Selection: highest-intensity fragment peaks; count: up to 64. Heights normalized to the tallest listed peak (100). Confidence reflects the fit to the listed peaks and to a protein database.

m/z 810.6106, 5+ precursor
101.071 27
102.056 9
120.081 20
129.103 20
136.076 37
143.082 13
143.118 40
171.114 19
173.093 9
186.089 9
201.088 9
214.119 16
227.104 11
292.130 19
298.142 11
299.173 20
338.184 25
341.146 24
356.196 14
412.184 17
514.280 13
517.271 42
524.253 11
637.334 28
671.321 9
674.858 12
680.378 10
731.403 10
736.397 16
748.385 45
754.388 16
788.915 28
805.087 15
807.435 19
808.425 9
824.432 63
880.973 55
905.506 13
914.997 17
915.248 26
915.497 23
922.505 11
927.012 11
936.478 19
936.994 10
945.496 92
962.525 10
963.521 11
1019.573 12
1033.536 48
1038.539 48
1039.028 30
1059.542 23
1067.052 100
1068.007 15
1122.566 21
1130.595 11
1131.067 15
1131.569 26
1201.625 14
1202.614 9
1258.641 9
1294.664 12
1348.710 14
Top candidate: EASAAASAQLEDMVREVSDHLKVTLNSYPEAVIADYR
Confidence: 90%
PTMs: none
Calculated mass: 4047.9848 Da
Mass error: +7.9 ppm
Organism: Nitratidesulfovibrio vulgaris
Precursor neutral mass: 4048.017 Da
Order not shown by the fragments: E1-A2, S3-Y28, Y36-R37
Interpreted peaks:
101.071,immonium Q
102.056,a1
136.076,immonium Y
173.093,a2
201.088,b2
214.119,AAA internal
227.104,y3 2+
298.142,PEA internal
338.184,y2
341.146,b4-H2O
412.184,b5-H2O
517.271,y9 2+
524.253,y4
637.334,y5
736.397,y6
807.435,y7
936.478,y8
1033.536,y9
Probably co-isolated: GIQGWELADLFAAHLEGYAITR (3+, m/z 811.08): b2 171.114, b3 299.173, b4 356.196, b6 671.321, y6 680.378, y8 922.505, y10 1130.595, y12 1348.710

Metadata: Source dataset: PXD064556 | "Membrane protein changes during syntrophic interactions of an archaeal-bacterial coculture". Species in the dataset: Nitratidesulfovibrio vulgaris str. Hildenborough and Methanococcus maripaludis S2. Experimental condition: material: whole cells; medium: CCMA medium, anaerobic, 37 °C; time: stationary phase. Proteolysis was carried out with trypsin. Measured on Orbitrap Exploris 480 (HCD).